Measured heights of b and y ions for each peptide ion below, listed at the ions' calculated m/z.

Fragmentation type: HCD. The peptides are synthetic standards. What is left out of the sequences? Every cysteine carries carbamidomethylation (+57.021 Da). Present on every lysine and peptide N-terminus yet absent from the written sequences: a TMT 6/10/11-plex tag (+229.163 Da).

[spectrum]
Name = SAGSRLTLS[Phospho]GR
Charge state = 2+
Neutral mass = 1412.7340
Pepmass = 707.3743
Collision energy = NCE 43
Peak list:
175.119|999 [y1]
232.140|430 [y2]
317.202|689 [b1]
344.701|150 [b5^2]
388.239|300 [b2]
401.243|50 [b6^2]
445.261|220 [b3]
451.766|90 [b7^2]
508.309|100 [b8^2]
532.293|180 [b4]
688.394|210 [b5]
902.526|80 [b7]

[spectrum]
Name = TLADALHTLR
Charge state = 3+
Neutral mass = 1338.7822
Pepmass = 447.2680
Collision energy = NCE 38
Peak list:
175.119|240 [y1]
263.658|410 [y4^2]
288.203|100 [y2]
320.200|40 [y5^2]
331.218|150 [b1]
355.719|30 [y6^2]
389.251|480 [y3]
444.302|240 [b2]
476.277|10 [b7^2]
515.339|180 [b3]
526.310|519 [y4]
630.366|999 [b4]
639.394|90 [y5]
701.403|390 [b5]
710.431|40 [y6]
814.487|80 [b6]
825.458|30 [y7]
896.495|20 [y8]

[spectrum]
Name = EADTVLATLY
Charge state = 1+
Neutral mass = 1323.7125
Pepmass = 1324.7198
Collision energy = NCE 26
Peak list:
359.213|40 [b1]
430.250|40 [b2]
545.277|270 [b3]
646.325|170 [b4]
745.393|579 [b5]
858.477|799 [b6]
929.514|999 [b7]
1030.562|809 [b8]
1143.646|529 [b9]

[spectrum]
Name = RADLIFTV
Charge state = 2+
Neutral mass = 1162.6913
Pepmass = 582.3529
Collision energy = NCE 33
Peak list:
118.086|60 [y1]
219.134|549 [y2]
343.213|350 [b4^2]
366.202|80 [y3]
399.755|579 [b5^2]
473.290|999 [b6^2]
523.813|699 [b7^2]
572.335|170 [b3]
685.419|170 [b4]
798.503|430 [b5]
945.572|360 [b6]
1046.620|30 [b7]

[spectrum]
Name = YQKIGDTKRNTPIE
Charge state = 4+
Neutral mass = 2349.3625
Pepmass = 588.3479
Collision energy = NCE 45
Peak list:
148.060|230 [y1]
261.145|220 [y2]
358.197|360 [y3]
393.234|460 [b1]
439.779|829 [b3^2]
459.245|30 [y4]
496.321|190 [b4^2]
521.292|280 [b2]
524.831|110 [b5^2]
541.334|290 [b8^3]
543.827|50 [y7^2]
582.345|999 [b6^2]
593.368|70 [b9^3]
594.351|709 [y8^2]
610.700|70 [y12^3]
632.869|50 [b7^2]
653.386|150 [y13^3]
680.375|110 [y10^2]
729.389|50 [y6]
736.917|40 [y11^2]
811.498|30 [b8^2]
1187.695|40 [y8]

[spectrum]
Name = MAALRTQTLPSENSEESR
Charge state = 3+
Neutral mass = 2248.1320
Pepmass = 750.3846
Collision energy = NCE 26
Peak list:
175.119|160 [y1]
262.151|999 [y2]
361.211|100 [b1]
386.739|130 [b5^2]
391.194|250 [y3]
432.248|50 [b2]
501.292|90 [b7^2]
503.285|60 [b3]
517.723|240 [y9^2]
551.816|100 [b8^2]
608.358|579 [b9^2]
616.369|50 [b4]
700.400|60 [b11^2]
721.311|140 [y6]
764.921|400 [b12^2]
821.943|80 [b13^2]
865.459|60 [b14^2]
909.453|60 [y16^2]
929.980|280 [b15^2]
944.972|110 [y17^2]
994.501|709 [b16^2]
1034.438|350 [y9]
1038.017|110 [b17^2]
1147.523|50 [y10]

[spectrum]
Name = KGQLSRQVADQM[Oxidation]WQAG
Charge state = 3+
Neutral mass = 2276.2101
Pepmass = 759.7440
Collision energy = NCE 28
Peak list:
147.076|98 [y2]
275.135|171 [y3]
386.758|49 [b3^2]
443.300|24 [b4^2]
461.214|98 [y4]
564.866|49 [b6^2]
587.428|24 [b1]
678.430|195 [b8^2]
713.948|195 [b9^2]
736.308|49 [y6]
771.462|999 [b10^2]
817.391|24 [y14^2]
835.491|487 [b11^2]
909.009|950 [b12^2]
1002.048|536 [b13^2]
1066.078|98 [b14^2]

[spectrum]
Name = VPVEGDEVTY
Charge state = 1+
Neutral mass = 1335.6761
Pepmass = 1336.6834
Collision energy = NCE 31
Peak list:
283.129|20 [y2]
329.239|999 [b1]
426.291|80 [b2]
525.360|210 [b3]
654.402|330 [b4]
711.424|70 [b5]
812.331|20 [y7]
826.451|490 [b6]
955.493|579 [b7]
1008.452|370 [y9]
1054.562|390 [b8]
1155.609|170 [b9]

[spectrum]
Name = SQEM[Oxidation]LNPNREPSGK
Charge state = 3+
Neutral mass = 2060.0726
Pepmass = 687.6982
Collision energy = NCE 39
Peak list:
309.195|140 [y4^2]
317.202|210 [b1]
376.276|90 [y1]
433.297|130 [y2]
445.261|170 [b2]
451.766|60 [y6^2]
520.329|160 [y3]
557.314|250 [y8^2]
574.303|320 [b3]
614.336|210 [y9^2]
617.382|999 [y4]
658.335|90 [b9^2]
670.878|180 [y10^2]
721.339|90 [b4]
722.856|70 [b10^2]
744.396|50 [y11^2]
746.425|210 [y5]
834.423|60 [b5]
948.466|120 [b6]
1113.621|30 [y8]

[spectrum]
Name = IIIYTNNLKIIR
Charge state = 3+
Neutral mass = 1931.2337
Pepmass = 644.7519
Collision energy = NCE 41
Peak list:
175.119|999 [y1]
288.203|100 [y2]
343.254|866 [b1]
401.287|133 [y3]
456.338|733 [b2]
493.340|100 [y6^2]
550.361|100 [y7^2]
569.422|633 [b3]
682.417|166 [y9^2]
732.486|300 [b4]
738.959|233 [y10^2]
758.545|100 [y4]
766.484|266 [b9^2]
795.501|400 [y11^2]
833.533|133 [b5]
879.568|133 [b11^2]
985.672|67 [y6]
1061.619|133 [b7]
1099.715|133 [y7]
1174.703|67 [b8]
1200.763|266 [y8]
1363.826|366 [y9]
1476.910|200 [y10]

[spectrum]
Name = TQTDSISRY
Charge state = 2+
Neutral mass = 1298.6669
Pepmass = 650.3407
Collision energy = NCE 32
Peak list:
182.081|50 [y1]
331.218|150 [b1]
338.182|30 [y2]
425.214|40 [y3]
459.276|110 [b2]
538.298|30 [y4]
559.804|460 [b8^2]
625.330|999 [y5]
675.351|999 [b4]
740.357|60 [y6]
762.383|390 [b5]
841.405|110 [y7]
875.467|220 [b6]
962.499|120 [b7]
969.464|150 [y8]